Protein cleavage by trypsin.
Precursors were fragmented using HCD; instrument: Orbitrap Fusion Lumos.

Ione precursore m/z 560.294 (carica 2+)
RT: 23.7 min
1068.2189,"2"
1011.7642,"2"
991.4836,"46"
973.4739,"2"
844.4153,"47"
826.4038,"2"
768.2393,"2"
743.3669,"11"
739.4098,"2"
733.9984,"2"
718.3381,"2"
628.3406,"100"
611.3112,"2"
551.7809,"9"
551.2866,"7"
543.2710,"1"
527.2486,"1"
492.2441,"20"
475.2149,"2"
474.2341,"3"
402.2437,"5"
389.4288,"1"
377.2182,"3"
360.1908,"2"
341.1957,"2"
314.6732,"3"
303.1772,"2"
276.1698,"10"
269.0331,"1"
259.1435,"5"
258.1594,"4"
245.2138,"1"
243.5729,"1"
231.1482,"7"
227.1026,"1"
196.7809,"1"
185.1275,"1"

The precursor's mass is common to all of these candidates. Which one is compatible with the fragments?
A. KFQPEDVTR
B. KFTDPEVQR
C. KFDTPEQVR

KFTDPEVQR (B).

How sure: very strong, 99%
Peak identities: 303.18 [y2], 402.24 [y3], 628.34 [y5], 314.67 [y5^2], 743.37 [y6], 844.42 [y7], 991.48 [y8], 276.17 [b2], 377.22 [b3], 492.24 [b4], 718.34 [b6], 611.31 [y5-NH3], 826.40 [y7-H2O], 973.47 [y8-H2O], 258.16 [b2-H2O], 259.14 [b2-NH3], 360.19 [b3-NH3], 474.23 [b4-H2O], 475.21 [b4-NH3], 551.29 [precursor-H2O^2], 551.78 [precursor-NH3^2], 227.10 [internal PE]